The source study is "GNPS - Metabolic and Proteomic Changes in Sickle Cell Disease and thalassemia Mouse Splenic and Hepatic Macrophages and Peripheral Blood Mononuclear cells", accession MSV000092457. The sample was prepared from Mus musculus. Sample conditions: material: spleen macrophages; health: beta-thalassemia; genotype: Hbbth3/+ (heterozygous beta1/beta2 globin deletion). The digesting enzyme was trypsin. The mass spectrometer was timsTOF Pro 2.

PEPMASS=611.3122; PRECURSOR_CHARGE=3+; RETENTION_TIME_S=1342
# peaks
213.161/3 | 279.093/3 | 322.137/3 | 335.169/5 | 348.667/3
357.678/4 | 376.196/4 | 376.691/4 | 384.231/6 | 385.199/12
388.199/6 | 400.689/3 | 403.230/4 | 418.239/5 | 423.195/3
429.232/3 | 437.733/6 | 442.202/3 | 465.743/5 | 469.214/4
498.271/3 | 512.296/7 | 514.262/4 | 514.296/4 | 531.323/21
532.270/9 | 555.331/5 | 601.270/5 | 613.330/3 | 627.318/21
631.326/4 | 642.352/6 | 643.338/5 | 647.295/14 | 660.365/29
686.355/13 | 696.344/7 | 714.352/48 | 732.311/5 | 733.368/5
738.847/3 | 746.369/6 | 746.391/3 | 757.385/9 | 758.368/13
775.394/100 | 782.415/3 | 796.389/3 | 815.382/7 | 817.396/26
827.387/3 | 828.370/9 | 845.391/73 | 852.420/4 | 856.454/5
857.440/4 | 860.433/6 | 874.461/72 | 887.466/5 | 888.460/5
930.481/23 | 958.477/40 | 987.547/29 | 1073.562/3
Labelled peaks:
418.239  y(3) +RDK
531.323  y(4) +L
660.365  y(5) +E
775.394  y(6) +D
388.199  y(6) 2+
874.461  y(7) +V
437.733  y(7) 2+
987.547  y(8) +L
384.231  b(3) +LNR
512.296  b(4) +Q
627.318  b(5) +D
714.352  b(6) +S
357.678  b(6) 2+
845.391  b(7) +M
423.195  b(7) 2+
958.477  b(8) +L
514.296  y(4)-NH3
642.352  y(5)-H2O
643.338  y(5)-NH3
757.385  y(6)-H2O
758.368  y(6)-NH3
856.454  y(7)-H2O
857.440  y(7)-NH3
696.344  b(6)-H2O
827.387  b(7)-H2O
828.370  b(7)-NH3
686.355  a(6)
817.396  a(7)
930.481  a(8)
213.161  int(LV)
514.262  int(DELR)
Suggested sequence: LNRQDSMLVDELRDK (near certain, 99%)
Modifications: none
Formula: C75H130N24O27S
Calculated monoisotopic mass: 1830.9258 Da
Bonds covered: 10 of 14
Measured neutral mass: 1830.915 Da